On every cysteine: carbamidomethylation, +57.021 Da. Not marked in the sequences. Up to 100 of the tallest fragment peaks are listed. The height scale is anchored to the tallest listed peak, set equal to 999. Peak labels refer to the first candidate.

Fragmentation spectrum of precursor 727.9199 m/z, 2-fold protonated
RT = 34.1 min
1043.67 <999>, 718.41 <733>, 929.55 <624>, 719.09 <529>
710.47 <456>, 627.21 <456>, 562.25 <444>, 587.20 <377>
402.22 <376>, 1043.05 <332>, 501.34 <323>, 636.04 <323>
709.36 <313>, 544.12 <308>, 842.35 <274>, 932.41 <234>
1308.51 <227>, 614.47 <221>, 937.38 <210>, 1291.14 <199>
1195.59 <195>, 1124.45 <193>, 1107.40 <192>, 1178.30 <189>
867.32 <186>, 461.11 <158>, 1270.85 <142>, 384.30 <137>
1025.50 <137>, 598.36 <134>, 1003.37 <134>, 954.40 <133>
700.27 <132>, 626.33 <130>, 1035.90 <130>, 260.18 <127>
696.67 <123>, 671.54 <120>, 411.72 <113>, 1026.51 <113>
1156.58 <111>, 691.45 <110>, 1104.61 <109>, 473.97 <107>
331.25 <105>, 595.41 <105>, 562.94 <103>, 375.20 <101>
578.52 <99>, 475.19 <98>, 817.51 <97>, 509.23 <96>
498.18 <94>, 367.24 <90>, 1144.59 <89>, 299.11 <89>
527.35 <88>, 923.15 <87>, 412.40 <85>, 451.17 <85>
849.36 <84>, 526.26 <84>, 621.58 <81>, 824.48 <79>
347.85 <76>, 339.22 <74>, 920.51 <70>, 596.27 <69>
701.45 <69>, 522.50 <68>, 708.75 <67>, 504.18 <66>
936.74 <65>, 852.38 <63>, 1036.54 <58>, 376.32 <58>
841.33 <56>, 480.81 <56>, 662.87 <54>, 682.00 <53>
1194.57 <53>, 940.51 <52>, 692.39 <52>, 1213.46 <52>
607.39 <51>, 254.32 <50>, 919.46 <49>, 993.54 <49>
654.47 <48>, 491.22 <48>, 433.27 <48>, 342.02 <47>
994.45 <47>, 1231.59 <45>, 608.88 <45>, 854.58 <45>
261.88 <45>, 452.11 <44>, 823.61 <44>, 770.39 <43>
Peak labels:
- 260.18: y_2 +IK
- 331.25: y_3 +A
- 402.22: y_4 +A
- 501.34: y_5 +V
- 614.47: y_6 +I
- 842.35: y_8 +NN
- 929.55: y_9 +S
- 1043.67: y_10 +N
- 1156.58: y_11 +L
- 607.39: y_12^2+ +G
- 1270.85: y_13 +G
- 636.04: y_13^2+
- 671.54: y_14^2+ +A
- 299.11: b_4
- 412.40: b_5 +L
- 526.26: b_6 +N
- 841.33: b_9 +SNN
- 954.40: b_10 +I
- 1124.45: b_12 +VA
- 1195.59: b_13 +A
- 1308.51: b_14 +I
- 509.23: b_6-17
- 595.41: b_7-18
- 709.36: b_8-18
- 937.38: b_10-17
- 1036.54: b_11-17
- 498.18: a_6
- 384.30: a_5 or y_4-18
- 1025.50: y_10-18 or a_11
- 719.09: p-18^2+
What it could be:
1. LAGGLNSNNIVAAIK (99%)
Modified residues: none
Chemical formula: C63H111N19O20
Calculated monoisotopic mass: 1453.8253 Da
Precursor error: -0.0 ppm
Share of listed intensity explained: 43%
Backbone bonds with an ion: 13 of 14
Protein: N-(5'-phosphoribosyl)anthranilate isomerase (trpF, A0A5D0WWF3)
Position in protein: 152-166
Taxon: Acetobacterium wieringae
Precursor neutral mass: 1453.825 Da

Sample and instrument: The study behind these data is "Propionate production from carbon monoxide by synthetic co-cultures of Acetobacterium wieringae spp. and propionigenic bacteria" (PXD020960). Species in the dataset: Acetobacterium wieringae and Anaerotignum neopropionicum DSM 3847. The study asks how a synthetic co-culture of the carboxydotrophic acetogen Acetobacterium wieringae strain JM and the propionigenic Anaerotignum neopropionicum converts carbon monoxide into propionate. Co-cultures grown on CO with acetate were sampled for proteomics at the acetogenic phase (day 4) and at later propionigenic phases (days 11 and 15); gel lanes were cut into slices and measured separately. The sample: strain: Acetobacterium wieringae strain JM + Anaerotignum neopropionicum DSM 3847; material: cell pellet; treatment: carbon monoxide with 20 mM acetate; medium: basal medium with 1 mM formate, 0.1 g/L yeast extract, 20 mM acetate, CO/N2/CO2 (50:30:20) headspace; time: day 15; extract: SDS lysate, in-gel trypsin digest; fraction: gel slice 3. Protease for the digest: trypsin. Setup: LTQ Orbitrap, CID. Fragments were measured at unit resolution, so match them within 0.5 m/z.